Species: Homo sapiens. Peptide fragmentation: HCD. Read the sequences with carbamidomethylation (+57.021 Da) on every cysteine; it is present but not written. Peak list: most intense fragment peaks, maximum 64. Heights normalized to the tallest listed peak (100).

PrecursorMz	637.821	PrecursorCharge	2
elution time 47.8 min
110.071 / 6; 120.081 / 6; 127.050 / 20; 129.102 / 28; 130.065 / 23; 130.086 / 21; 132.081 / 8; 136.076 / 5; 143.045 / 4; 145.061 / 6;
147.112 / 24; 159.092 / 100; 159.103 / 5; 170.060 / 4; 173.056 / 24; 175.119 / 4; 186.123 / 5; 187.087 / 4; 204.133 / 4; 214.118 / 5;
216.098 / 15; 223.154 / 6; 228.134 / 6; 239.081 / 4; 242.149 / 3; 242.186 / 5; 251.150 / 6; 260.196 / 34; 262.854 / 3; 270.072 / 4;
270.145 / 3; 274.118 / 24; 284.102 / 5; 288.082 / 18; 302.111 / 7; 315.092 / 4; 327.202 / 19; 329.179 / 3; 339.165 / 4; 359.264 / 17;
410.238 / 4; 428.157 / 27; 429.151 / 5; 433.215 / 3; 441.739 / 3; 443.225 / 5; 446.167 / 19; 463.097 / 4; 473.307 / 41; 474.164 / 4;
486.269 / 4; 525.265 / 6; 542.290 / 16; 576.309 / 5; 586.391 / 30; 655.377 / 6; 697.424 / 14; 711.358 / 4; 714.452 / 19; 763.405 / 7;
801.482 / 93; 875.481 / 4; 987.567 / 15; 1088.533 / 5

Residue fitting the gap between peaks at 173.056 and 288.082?
The distance between the peaks is 115.026, which fits the residue mass of aspartate (D), 115.027.

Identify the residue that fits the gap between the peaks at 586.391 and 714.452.
The gap equals 128.061 and corresponds to glutamine (Q), which has a residue mass of 128.059.

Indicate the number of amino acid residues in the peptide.
11 amino acid residues.

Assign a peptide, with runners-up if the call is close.
GDDWSQLNVLK
Confidence in the match: firm
Other candidates: none found

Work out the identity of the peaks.
y1-H2O at 129.102; y1-NH3 at 130.086; a2 at 145.061; y1 at 147.112; imm W at 159.092; b2 at 173.056; internal NV-CO at 186.123; internal NV at 214.118; internal SQ at 216.098; internal LN at 228.134; internal QL at 242.149; y2-H2O at 242.186; y2 at 260.196; b3-H2O at 270.072; internal WS at 274.118; b3 at 288.082; internal DW at 302.111; internal LNV at 327.202; internal SQL at 329.179; y3 at 359.264; internal SQLN at 443.225; a4 at 446.167; y4 at 473.307; b4 at 474.164; y5 at 586.391; y6-NH3 at 697.424; y6 at 714.452; y7 at 801.482; y8 at 987.567

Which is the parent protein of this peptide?
Sodium channel modifier 1 (SCNM1, Q9BWG6), residues 7 to 17.